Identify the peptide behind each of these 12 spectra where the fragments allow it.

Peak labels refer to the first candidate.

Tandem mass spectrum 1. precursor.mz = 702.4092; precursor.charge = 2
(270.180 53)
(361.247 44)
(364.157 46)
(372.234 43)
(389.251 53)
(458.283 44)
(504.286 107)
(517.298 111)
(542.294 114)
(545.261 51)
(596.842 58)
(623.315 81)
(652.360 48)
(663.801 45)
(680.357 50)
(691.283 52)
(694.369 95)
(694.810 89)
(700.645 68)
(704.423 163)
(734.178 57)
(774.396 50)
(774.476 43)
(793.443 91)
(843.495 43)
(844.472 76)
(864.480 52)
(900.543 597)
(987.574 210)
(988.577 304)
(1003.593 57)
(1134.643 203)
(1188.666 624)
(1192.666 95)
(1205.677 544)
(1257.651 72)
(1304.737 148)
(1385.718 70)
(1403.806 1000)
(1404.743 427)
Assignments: 1188.666 = y10-NH3, 900.543 = y7, 1205.677 = y10, 987.574 = y8, 1134.643 = y9, 704.423 = y5, 1304.737 = y11, 504.286 = b5, 270.180 = b3, 361.247 = y2
Possible peptides:
1. VVAFSPVTELK[hydroxyisobutyryl]K: 85%
2. VVAFSPVTELKK[hydroxyisobutyryl]: 5%
These differ only in where the modification sits.
Formula: C66H110N14O19
Calculated monoisotopic mass: 1402.8072 Da
Residues whose order the peaks leave open: P6-V7, T8-L10, K11-K12

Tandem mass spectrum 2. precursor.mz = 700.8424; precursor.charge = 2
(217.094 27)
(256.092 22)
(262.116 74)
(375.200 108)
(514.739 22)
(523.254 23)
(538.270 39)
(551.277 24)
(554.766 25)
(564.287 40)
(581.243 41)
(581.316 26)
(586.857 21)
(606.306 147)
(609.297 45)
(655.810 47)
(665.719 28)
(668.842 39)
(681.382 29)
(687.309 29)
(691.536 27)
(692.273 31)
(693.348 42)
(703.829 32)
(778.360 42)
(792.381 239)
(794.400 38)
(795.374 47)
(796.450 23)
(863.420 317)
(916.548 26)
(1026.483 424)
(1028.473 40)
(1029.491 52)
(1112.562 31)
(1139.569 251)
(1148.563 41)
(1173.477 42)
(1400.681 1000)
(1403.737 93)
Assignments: 1400.681 = parent, 1026.483 = y7, 863.420 = y6, 1139.569 = y8, 792.381 = y5, 606.306 = y4, 375.200 = b3, 262.116 = b2, 795.374 = b6, 609.297 = b5, 778.360 = b6-NH3, 538.270 = b4
Possible peptides:
1. NFLYAWC[Carbamidomethyl]GK[hydroxyisobutyryl]R: 90%
Formula: C65H93N17O16S
Calculated monoisotopic mass: 1399.6707 Da
Residues whose order the peaks leave open: N1-F2, C7-R10

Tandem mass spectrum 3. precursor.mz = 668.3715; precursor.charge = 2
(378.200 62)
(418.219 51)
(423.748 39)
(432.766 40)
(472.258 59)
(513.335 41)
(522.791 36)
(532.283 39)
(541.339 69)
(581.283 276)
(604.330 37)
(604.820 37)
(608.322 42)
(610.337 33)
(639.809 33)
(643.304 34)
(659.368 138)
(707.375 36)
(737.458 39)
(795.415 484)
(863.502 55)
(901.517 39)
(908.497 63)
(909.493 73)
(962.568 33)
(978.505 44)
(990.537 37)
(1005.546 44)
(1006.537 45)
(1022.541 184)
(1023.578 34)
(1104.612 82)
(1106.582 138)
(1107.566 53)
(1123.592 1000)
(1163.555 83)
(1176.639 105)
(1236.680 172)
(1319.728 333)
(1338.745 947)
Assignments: 1123.592 = y8, 795.415 = y5, 581.283 = y4, 1022.541 = y7, 1236.680 = y9, 659.368 = parent-H2O²⁺, 1104.612 = b8, 909.493 = y6 M+1, 541.339 = b5, 908.497 = y6, 378.200 = internal-K[hydroxyisobutyryl]Y, 418.219 = y3, 737.458 = b6-H2O
Possible peptides:
1. VITNLK[hydroxyisobutyryl]YWGR: 90%
Formula: C63H98N16O16
Calculated monoisotopic mass: 1334.7347 Da
Residues whose order the peaks leave open: G9-R10

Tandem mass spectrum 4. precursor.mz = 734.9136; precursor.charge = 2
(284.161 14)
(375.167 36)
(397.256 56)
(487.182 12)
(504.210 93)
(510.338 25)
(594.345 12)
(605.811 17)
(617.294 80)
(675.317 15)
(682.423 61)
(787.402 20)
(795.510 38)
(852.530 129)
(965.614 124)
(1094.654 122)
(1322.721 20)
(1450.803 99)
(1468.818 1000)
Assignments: 1468.818 = parent, 852.530 = y8, 965.614 = y9, 1094.654 = y10, 504.210 = b3, 617.294 = b4, 682.423 = y6, 397.256 = y3, 795.510 = y7, 375.167 = b2, 510.338 = y4, 787.402 = b6, 1322.721 = b11, 487.182 = b3-NH3
Possible peptides:
1. C[Carbamidomethyl]K[hydroxyisobutyryl]ELGITALHIK: 90%
Formula: C65H113N17O19S
Calculated monoisotopic mass: 1467.8119 Da
Residues whose order the peaks leave open: C1-K2, T7-A8, H10-I11

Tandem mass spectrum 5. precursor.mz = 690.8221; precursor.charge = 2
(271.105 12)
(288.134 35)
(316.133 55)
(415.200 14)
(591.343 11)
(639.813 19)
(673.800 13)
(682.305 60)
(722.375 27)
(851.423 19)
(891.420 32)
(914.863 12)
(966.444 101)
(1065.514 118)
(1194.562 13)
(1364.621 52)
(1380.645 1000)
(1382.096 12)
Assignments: 1380.645 = parent, 1065.514 = y8, 966.444 = y7, 682.305 = parent-NH3²⁺, 316.133 = b2, 288.134 = a2, 722.375 = y5, 851.423 = y6, 415.200 = b3, 1194.562 = y9, 591.343 = y4
Possible peptides:
1. WEVDEMK[hydroxyisobutyryl]ETK: 85%
2. something unlisted: 15%
Formula: C60H93N13O22S
Calculated monoisotopic mass: 1379.6279 Da
Residues whose order the peaks leave open: K7-K10

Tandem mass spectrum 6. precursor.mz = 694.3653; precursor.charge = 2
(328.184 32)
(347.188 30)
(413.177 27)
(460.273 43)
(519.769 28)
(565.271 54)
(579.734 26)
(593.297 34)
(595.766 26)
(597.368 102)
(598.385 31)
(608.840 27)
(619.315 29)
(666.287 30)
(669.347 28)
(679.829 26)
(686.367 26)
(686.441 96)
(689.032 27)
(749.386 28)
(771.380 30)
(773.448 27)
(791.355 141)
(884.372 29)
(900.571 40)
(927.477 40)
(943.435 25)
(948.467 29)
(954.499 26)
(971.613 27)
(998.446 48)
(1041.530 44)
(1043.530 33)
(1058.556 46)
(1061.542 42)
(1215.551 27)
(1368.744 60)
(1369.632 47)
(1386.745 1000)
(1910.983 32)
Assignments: 791.355 = y6, 597.368 = b5, 1041.530 = b9, 328.184 = b3, 347.188 = y2, 954.499 = b8
Possible peptides:
1. DIVLRPEMSK[hydroxyisobutyryl]N: 90%
Formula: C59H102N16O20S
Calculated monoisotopic mass: 1386.7177 Da
Residues whose order the peaks leave open: D1-V3, L4-R5, P6-M8, K10-N11

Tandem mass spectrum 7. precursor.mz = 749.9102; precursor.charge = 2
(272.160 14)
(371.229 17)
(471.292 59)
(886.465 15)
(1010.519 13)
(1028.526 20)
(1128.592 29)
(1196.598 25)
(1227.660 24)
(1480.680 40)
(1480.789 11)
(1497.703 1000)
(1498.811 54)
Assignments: 471.292 = y4, 1498.811 = parent, 1128.592 = y10, 1227.660 = y11, 1028.526 = b9, 371.229 = b3, 886.465 = y8, 272.160 = b2, 1010.519 = b9-H2O
Possible peptides:
1. AK[Lactyl]VLEDNSVPQVK: 40%
2. something unlisted: 60%

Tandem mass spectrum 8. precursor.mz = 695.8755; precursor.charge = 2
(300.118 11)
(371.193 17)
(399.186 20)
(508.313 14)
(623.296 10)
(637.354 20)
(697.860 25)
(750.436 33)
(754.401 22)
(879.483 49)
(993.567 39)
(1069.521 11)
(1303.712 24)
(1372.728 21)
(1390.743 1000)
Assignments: 1390.743 = parent, 879.483 = y6, 750.436 = y5, 1303.712 = y10, 754.401 = b7, 637.354 = y4, 399.186 = b4, 371.193 = a4, 508.313 = y3, 300.118 = b3, 623.296 = b6-H2O
Possible peptides:
1. SPDVLEIEFK[hydroxyisobutyryl]K: 90%
Formula: C64H103N13O21
Calculated monoisotopic mass: 1389.7391 Da
Residues whose order the peaks leave open: P2-D3, F9-K11

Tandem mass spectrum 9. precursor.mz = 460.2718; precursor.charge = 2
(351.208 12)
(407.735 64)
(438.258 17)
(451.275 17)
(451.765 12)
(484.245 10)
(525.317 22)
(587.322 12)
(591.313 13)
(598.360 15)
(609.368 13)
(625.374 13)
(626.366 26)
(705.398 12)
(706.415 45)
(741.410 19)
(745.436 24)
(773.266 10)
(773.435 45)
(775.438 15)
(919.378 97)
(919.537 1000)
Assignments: 919.537 = parent, 773.435 = b6, 706.415 = y5, 626.366 = b5, 745.436 = a6, 525.317 = b4, 609.368 = y4, 451.765 = parent-NH3²⁺
Possible peptides:
1. GRPK[hydroxyisobutyryl]TFK: 40%
2. something unlisted: 60%

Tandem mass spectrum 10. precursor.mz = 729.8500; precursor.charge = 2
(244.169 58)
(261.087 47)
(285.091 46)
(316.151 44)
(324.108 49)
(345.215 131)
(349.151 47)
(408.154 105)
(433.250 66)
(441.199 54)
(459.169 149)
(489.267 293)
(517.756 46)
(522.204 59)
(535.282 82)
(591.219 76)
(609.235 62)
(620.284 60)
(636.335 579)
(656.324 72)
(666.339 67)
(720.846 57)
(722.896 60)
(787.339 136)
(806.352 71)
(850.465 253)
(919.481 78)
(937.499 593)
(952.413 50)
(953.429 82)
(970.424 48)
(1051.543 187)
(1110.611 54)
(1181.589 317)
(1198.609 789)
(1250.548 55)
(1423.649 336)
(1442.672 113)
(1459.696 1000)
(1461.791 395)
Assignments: 1198.609 = y10, 937.499 = y8, 636.335 = y6, 1181.589 = y10-NH3, 489.267 = y5, 850.465 = y7, 1051.543 = y9, 345.215 = y3, 408.154 = b3, 919.481 = y8-H2O, 591.219 = b5-H2O, 656.324 = y11-H2O²⁺, 806.352 = b6-NH3, 609.235 = b5, 522.204 = b4, 244.169 = y2, 720.846 = parent-H2O²⁺, 952.413 = b7-H2O, 970.424 = b7, 261.087 = b2, 349.151 = internal-FNS, 517.756 = y9-NH3²⁺
Possible peptides:
1. EMFNSK[hydroxyisobutyryl]FGSTPK: 90%
Formula: C65H99N15O21S
Calculated monoisotopic mass: 1457.6861 Da
Residues whose order the peaks leave open: E1-M2, G8-S9, P11-K12

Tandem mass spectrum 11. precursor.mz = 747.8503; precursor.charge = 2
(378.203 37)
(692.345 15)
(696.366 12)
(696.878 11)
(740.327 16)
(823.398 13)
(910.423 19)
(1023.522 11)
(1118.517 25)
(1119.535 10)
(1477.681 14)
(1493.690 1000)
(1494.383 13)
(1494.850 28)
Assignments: 1118.517 = b9, 910.423 = y7, 692.345 = y5, 823.398 = y6, 1023.522 = y8
Possible peptides:
1. NNNELSMK[hydroxyisobutyryl]TDSR: 35%
2. something unlisted: 65%

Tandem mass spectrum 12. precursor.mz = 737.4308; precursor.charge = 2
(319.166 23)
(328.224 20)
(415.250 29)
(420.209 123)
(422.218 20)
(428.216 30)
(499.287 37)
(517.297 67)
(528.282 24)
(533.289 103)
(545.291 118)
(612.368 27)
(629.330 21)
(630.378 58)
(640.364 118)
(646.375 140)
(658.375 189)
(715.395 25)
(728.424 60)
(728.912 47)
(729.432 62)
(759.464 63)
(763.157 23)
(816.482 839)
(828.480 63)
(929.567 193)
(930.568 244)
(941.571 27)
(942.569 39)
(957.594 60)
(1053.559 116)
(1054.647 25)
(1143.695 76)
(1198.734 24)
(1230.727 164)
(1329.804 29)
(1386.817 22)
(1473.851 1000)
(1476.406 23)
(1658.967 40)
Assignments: 1473.851 = parent, 816.482 = y8, 929.567 = y9, 658.375 = b6, 1230.727 = y11, 646.375 = y6, 420.209 = y4, 640.364 = b6-H2O, 545.291 = b5, 533.289 = y5, 1143.695 = y10, 517.297 = a5, 759.464 = y7, 828.480 = b8, 728.424 = parent-H2O²⁺, 630.378 = a6, 728.912 = parent-NH3²⁺, 1329.804 = y12, 941.571 = b9, 715.395 = b7, 1054.647 = b10, 1386.817 = y13, 328.224 = internal-K[hydroxyisobutyryl]I
Possible peptides:
1. SGVSK[hydroxyisobutyryl]IGILITDGK: 90%
Formula: C65H116N16O22
Calculated monoisotopic mass: 1472.8450 Da
Residues whose order the peaks leave open: T11-K14

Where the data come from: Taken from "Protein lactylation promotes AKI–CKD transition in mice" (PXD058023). In terms of species, the sample is from Mus musculus. Digest: trypsin. Which instrument? timsTOF Pro. Charge deconvolution was applied to those fragments whose charge was readable.